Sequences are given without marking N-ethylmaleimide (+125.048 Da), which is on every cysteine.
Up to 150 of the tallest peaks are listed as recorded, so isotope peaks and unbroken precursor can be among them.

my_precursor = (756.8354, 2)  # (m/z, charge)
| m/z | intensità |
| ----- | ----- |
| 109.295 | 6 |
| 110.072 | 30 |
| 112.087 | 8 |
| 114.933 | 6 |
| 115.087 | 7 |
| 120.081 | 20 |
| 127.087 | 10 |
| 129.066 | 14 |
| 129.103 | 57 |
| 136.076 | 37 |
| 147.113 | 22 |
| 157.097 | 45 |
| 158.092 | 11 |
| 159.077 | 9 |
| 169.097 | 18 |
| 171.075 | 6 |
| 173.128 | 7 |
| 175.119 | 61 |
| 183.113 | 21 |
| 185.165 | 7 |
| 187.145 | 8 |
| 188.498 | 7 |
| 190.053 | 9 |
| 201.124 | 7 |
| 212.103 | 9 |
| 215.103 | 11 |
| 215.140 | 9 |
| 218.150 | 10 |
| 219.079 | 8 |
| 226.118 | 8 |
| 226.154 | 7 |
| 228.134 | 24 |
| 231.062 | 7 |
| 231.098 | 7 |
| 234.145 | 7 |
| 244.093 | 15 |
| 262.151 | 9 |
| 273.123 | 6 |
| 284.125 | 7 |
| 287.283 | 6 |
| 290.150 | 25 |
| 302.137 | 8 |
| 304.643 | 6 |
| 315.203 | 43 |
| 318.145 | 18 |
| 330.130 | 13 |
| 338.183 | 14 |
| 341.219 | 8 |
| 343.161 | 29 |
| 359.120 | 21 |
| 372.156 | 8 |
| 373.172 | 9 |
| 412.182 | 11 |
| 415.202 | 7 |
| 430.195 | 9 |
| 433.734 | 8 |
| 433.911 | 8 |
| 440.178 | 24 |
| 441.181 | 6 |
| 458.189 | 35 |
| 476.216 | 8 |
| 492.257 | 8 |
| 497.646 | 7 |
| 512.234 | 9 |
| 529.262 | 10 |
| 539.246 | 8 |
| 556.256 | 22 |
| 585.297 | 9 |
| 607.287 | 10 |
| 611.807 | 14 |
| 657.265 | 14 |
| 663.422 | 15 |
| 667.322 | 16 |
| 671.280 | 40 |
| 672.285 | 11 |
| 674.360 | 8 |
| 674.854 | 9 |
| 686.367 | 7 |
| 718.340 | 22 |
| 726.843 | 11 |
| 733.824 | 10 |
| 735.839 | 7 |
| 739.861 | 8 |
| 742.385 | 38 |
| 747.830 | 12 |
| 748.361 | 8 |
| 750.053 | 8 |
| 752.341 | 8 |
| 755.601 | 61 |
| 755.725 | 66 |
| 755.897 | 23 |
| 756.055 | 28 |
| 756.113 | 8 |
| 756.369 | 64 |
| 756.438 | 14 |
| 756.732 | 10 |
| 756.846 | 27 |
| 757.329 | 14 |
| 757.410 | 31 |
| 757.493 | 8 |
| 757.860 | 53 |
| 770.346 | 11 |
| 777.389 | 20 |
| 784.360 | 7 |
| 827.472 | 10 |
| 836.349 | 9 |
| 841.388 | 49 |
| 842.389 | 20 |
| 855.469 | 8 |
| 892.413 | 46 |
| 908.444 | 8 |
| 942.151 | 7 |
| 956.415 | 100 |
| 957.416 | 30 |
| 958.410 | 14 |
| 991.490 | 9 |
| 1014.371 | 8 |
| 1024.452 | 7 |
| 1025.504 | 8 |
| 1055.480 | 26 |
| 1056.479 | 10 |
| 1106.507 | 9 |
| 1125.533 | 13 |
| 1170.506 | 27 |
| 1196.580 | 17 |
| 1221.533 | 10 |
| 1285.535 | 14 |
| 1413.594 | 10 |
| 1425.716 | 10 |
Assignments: 112.09: immonium R-NH3; 129.07: int. GA; 129.10: a2; 136.08: immonium Y; 157.10: b2; 158.09: y1-NH3; 175.12: y1; 215.10: int. DV; 219.08: int. M[Oxidation]A; 228.13: b3; 231.06: int. DD; 244.09: int. GAD; 330.13: int. DDV; 338.18: y2; 343.16: b4; 359.12: int. GADD; 430.20: a5; 440.18: b5-H2O; 441.18: b5-H2O M+1; 458.19: b5; 492.26: y4-CH4SO; 539.25: b6-H2O; 556.26: y4; 607.29: y5-CH4SO; 671.28: y5; 672.29: y5 M+1; 747.83: p-H2O^2; 777.39: y7-CH4SO; 784.36: y6; 841.39: y7; 842.39: y7 M+1; 892.41: y8-CH4SO; 956.42: y8; 957.42: y8 M+1; 991.49: y9-CH4SO; 1055.48: y9; 1056.48: y9 M+1; 1106.51: y10-CH4SO; 1170.51: y10; 1221.53: y11-CH4SO; 1285.54: y11; 1413.59: y13
ID: VGADDVDGIDM[Oxidation]AYR
Reliability: 99%
Other candidates: none
Modified residues: oxidation on M11 | Monoisotopic mass: 1511.6562 Da | Matched intensity: 44% | Bond coverage: 12 of 13 | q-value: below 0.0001 | Precursor neutral mass: 1511.656 Da

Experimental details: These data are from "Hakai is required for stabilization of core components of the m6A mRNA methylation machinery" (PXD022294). This one is from Drosophila melanogaster. The study asks how the E3 ubiquitin ligase Hakai contributes to the m6A mRNA methyltransferase complex in Drosophila S2R+ cells. Proteome analyses compared Hakai-depleted cells with lacZ dsRNA control cells using SILAC forward and reverse label swaps, and label-free proteomes were acquired for control knockdowns. Sample details: strain: S2R+; material: cells; genotype: control knockdown (lacZ dsRNA). Enzyme used for proteolysis: trypsin. Instrument and fragmentation method: Q Exactive Plus, HCD.